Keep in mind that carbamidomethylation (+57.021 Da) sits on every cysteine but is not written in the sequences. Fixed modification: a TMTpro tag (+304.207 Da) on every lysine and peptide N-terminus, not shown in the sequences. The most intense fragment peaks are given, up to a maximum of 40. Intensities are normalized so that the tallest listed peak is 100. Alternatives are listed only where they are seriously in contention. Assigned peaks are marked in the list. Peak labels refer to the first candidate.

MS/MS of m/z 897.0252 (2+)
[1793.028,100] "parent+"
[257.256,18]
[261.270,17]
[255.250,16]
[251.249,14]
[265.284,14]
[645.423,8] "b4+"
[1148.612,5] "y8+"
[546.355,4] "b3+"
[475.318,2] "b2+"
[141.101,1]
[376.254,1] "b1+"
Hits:
* AVAVPAAAEEEK (0.90)
Formula: C67[13C]14H135N15[15N]4O25; Calculated mass: 1792.0228 Da; Bond coverage: 4 of 11; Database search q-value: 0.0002; Source protein: Large neutral amino acids transporter small subunit 1 isoform X1 (Slc7a5, A0A8C2MQ76); Position in protein: 10-21; Organism: Cricetulus griseus

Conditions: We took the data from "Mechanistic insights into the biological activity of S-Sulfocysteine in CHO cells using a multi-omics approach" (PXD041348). Sampled organism(s): Cricetulus griseus. Experimental condition: run type: fraction series; strain: CHO-K1 GS; material: cells; extract: tryptic peptides, high pH reversed-phase fraction; fraction: fraction 2. Digestion was done with trypsin. Spectrometer: timsTOF Pro.